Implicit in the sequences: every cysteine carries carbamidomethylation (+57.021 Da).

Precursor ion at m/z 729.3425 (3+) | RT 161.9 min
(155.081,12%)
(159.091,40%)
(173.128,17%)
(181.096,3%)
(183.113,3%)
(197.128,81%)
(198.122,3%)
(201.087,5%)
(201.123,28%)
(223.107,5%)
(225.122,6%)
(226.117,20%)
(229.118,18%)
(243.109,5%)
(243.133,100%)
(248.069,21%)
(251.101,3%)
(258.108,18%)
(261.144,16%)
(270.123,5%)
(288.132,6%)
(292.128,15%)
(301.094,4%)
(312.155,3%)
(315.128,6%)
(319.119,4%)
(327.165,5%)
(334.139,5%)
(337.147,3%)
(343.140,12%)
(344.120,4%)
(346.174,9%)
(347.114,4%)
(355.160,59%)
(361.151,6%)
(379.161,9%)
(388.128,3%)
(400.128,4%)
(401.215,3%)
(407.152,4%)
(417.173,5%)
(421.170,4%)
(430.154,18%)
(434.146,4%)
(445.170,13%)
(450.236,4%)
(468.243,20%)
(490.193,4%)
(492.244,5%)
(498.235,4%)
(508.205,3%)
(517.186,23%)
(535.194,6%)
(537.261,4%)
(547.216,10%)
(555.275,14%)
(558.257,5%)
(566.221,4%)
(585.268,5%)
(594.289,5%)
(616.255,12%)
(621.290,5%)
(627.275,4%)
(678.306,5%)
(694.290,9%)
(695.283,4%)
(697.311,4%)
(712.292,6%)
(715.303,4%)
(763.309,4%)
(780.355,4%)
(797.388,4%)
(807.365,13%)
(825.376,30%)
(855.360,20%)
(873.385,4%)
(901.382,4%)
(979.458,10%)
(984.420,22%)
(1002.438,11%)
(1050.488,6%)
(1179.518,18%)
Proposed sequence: LSYQEGFPGAEISCWTVEI (very strong)
Elemental formula: C99H144N22O32S
Calculated monoisotopic mass: 2185.0038 Da
Mass error: +0.9 ppm
Precursor neutral mass: 2185.006 Da
Fragment matches:
imm(W)	159.091
a2	173.128
b2-H2O	183.113
b2	201.123
int PGA	226.117
y2-H2O	243.133
int GAE	258.108
y2	261.144
int QEG	315.128
int EGF	334.139
b3-H2O	346.174
int PGAE	355.160
int ISC	361.151
int SYQ	379.161
int YQE	421.170
int SCW	434.146
int PGAEI	468.243
int EISC	490.193
b4	492.244
int SYQE	508.205
int SCWT	535.194
int PGAEIS	555.275
b5	621.290
b6	678.306
y6	807.365
b7	825.376
b9	979.458
b10	1050.488
b11	1179.518

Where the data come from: Peptides were produced with trypsin as the protease. The instrument in this experiment was Q Exactive Plus.